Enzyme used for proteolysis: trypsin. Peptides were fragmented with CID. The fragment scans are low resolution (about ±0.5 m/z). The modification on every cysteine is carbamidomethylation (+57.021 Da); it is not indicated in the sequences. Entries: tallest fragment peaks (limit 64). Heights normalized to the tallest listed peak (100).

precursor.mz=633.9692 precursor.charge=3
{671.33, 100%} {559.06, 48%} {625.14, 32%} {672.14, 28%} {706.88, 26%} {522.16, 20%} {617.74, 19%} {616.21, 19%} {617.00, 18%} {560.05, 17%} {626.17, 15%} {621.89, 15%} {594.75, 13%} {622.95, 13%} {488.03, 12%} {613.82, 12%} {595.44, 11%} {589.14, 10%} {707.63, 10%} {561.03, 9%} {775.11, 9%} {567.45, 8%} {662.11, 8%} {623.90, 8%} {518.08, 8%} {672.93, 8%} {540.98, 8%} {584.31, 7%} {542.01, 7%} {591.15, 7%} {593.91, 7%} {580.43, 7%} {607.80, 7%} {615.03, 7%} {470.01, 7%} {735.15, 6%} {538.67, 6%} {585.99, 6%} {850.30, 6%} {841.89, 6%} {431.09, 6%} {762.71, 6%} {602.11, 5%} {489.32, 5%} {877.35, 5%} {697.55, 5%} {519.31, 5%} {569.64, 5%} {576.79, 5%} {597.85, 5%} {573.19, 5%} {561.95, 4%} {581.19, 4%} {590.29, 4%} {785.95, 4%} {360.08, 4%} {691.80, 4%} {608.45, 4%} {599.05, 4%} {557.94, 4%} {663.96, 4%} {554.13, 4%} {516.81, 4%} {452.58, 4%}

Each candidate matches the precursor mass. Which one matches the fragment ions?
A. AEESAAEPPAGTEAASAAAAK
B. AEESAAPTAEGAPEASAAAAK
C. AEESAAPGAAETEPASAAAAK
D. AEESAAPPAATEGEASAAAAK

AEESAAPPAATEGEASAAAAK, candidate D.

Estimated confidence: 99%
Fragment assignments: 360.08: y4; 431.09: y5; 452.58: y10 2+; 470.01: b5-H2O; 488.03: b5; 518.08: y6; 538.67: y12 2+; 559.06: b6; 560.05: b6 M+1; 589.14: y7; 590.29: y7 M+1; 613.82: y14-H2O 2+; 671.33: y15 2+; 706.88: y16 2+; 775.11: y9; 850.30: y19 2+